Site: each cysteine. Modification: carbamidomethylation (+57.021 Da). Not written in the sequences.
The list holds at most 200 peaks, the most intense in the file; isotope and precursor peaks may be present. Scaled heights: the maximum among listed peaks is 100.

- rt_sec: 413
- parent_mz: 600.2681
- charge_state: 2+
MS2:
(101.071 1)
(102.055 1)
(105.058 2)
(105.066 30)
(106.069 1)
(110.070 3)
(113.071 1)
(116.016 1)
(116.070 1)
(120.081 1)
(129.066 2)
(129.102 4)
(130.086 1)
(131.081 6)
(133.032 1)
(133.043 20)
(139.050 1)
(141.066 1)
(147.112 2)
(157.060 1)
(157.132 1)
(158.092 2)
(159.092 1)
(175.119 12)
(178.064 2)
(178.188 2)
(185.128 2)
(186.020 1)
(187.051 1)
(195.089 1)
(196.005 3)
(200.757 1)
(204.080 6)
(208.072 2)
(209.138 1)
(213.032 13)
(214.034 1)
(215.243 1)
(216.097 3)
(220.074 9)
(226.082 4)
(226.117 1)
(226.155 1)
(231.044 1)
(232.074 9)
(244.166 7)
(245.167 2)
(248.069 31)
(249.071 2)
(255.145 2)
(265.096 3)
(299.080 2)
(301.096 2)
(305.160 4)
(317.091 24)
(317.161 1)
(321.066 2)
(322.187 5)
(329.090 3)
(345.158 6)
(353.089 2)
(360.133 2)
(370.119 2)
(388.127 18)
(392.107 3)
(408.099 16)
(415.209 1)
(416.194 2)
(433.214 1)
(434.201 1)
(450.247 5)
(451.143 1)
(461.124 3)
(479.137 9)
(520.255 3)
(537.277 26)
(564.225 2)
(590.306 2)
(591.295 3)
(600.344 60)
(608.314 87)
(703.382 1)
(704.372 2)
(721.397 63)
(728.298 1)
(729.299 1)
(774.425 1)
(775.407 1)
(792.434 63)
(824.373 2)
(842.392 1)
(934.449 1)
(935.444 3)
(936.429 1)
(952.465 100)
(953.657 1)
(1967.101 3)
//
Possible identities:
1) SCCAIASQFR - 99%
PTMs: only the fixed ones; Mass error: -0.6 ppm; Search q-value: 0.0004; Precursor neutral mass: 1198.522 Da
Peaks accounted for:
y1+: 175.119
y2+: 322.187
y3+: 450.247
y4+: 537.277
y5+: 608.314
y6+: 721.397
y7+: 792.434
y8+: 952.465
b2+: 248.069
b3+: 408.099
b4+: 479.137
y1-NH3+: 158.092
y2-NH3+: 305.160
y3-NH3+: 433.214
y4-NH3+: 520.255
y5-H2O+: 590.306
y6-H2O+: 703.382
y6-NH3+: 704.372
y7-H2O+: 774.425
y7-NH3+: 775.407
y8-H2O+: 934.449
y8-NH3+: 935.444
b4-H2O+: 461.124
a2+: 220.074
a4+: 451.143
int. AI-CO: 157.132
int. AI: 185.128
int. CA-CO: 204.080
int. SQ: 216.097
int. CA: 232.074
int. CC: 321.066
int. CAI: 345.158
int. CCA: 392.107
int. CAIA: 416.194
int. ASQF: 434.201
immonium Q: 101.071
immonium F: 120.081
immonium C(cam): 133.043
b2+ isotope: 249.071

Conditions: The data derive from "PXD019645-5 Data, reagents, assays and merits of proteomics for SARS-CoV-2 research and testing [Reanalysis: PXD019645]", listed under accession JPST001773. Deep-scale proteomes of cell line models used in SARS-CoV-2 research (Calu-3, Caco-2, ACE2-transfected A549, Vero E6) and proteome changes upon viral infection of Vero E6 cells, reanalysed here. The digesting enzyme was trypsin. Instrument = Orbitrap Fusion Lumos.